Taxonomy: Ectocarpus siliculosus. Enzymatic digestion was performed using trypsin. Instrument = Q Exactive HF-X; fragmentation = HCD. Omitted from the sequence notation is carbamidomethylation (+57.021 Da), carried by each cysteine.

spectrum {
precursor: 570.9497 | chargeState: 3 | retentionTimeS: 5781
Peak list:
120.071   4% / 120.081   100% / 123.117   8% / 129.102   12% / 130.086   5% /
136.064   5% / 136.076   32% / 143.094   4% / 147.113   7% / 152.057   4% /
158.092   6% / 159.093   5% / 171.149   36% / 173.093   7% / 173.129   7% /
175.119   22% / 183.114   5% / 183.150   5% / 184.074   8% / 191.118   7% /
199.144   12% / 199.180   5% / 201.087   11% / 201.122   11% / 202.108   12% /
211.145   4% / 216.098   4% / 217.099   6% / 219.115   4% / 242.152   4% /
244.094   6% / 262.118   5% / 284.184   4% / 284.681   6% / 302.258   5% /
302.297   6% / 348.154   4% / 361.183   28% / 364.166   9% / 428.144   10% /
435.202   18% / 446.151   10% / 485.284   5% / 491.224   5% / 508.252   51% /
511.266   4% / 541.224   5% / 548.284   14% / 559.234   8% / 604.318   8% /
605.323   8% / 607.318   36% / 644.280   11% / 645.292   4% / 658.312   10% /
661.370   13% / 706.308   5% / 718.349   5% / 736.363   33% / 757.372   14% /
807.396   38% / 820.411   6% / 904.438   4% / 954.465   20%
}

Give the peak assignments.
{"175.119": "y1", "361.183": "y3", "508.252": "y4", "607.318": "y5", "736.363": "y6", "807.396": "y7", "954.465": "y8", "199.144": "b2", "644.280": "b7", "757.372": "b8", "904.438": "b9", "158.092": "y1-NH3", "491.224": "y4-NH3", "718.349": "y6-H2O", "171.149": "a2", "173.093": "internal AE-CO", "191.118": "internal FA-CO", "201.087": "internal AE", "216.098": "internal GAS", "219.115": "internal FA", "244.094": "internal N[+0.9840]GA", "348.154": "internal FAE", "120.081": "imm F"}

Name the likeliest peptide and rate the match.
VVN[+0.9840]GASDLFAEVFGER
Certainty: 0.90

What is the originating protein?
Translation Initiation Inhibitor (Esi_0066_0076, D8LRH0), residues 127 to 142.